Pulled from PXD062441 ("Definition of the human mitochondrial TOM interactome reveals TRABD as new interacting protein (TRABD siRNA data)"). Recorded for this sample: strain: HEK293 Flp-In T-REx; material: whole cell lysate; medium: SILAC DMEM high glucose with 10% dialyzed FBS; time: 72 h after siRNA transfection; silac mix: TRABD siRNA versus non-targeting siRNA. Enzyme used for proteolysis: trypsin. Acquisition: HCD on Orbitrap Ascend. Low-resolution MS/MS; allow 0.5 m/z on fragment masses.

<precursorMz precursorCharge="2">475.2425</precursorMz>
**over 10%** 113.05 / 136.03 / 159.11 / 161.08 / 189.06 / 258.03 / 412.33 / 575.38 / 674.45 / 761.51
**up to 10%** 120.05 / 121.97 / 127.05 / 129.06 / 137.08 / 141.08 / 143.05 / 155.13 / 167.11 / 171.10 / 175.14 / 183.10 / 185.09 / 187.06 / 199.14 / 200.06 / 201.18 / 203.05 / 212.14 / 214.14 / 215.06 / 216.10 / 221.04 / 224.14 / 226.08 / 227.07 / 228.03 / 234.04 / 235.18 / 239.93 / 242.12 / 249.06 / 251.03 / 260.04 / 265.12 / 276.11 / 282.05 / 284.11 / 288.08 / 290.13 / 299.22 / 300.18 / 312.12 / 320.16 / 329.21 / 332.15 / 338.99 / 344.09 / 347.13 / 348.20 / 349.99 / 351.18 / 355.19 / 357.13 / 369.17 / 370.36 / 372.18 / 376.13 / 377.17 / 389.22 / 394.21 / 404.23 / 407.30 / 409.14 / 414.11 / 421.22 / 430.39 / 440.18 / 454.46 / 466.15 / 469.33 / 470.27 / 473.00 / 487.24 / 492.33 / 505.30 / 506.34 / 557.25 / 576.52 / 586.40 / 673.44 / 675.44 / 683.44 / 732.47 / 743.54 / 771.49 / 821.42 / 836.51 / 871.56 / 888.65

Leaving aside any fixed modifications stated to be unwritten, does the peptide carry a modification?
The answer is yes: a heavy SILAC label on R9.

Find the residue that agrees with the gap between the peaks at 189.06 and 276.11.
Here the gap is 87.05, a match for serine (S) with its residue mass of 87.03.

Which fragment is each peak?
[(185.09, "y1+ +R[+10.0083]"), (242.12, "y2+ +G"), (355.19, "y3+ +L"), (412.33, "y4+ +G"), (575.38, "y5+ +Y"), (674.45, "y6+ +V"), (761.51, "y7+ +S"), (189.06, "b2+ +GM"), (276.11, "b3+ +S"), (167.11, "y1-H2O+"), (224.14, "y2-H2O+"), (171.10, "b2-H2O+"), (258.03, "b3-H2O+"), (357.13, "b4-H2O+"), (161.08, "a2+"), (136.03, "Imm-Y"), (576.52, "y5+ 13C"), (675.44, "y6+ 13C")]

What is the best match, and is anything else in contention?
* GMSVYGLGR[+10.0083] 0.99